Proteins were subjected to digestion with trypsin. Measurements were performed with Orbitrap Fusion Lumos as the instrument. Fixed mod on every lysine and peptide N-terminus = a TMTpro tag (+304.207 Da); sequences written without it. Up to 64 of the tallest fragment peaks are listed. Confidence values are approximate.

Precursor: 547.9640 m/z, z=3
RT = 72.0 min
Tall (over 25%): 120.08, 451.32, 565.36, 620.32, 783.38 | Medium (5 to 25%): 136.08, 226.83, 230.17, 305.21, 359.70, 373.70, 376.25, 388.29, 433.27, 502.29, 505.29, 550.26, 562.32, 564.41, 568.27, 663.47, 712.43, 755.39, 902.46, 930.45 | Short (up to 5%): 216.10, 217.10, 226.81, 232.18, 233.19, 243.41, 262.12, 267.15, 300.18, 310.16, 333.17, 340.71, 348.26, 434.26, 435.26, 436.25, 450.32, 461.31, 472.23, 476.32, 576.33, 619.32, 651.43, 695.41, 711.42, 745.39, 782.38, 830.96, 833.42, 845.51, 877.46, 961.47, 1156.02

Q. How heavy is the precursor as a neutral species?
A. The calculation (m/z − 1.00728) × 3 returns 1640.870 Da.

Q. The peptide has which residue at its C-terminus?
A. Lysine, K.

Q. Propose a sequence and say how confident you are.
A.
#1 AEDYFFNK (secure)

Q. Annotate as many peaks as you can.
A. 120.08 immonium F | 136.08 immonium Y | 262.12 internal FN | 305.21 tag ion | 348.26 a1 | 376.25 b1 | 451.32 y1 | 505.29 b2 | 565.36 y2 | 620.32 b3 | 695.41 y3-NH3 | 712.43 y3 | 755.39 a4 | 783.38 b4 | 902.46 a5 | 930.45 b5

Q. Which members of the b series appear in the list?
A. b1, b2, b3, b4 and b5.

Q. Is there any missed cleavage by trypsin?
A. Missed sites: 0.

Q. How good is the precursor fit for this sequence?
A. Error +0.4 ppm vs. calculated m/z 547.9638.

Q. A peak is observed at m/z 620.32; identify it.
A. The identity of the m/z 620.32 peak is b3: the first 3 residues (AED), charge 1+.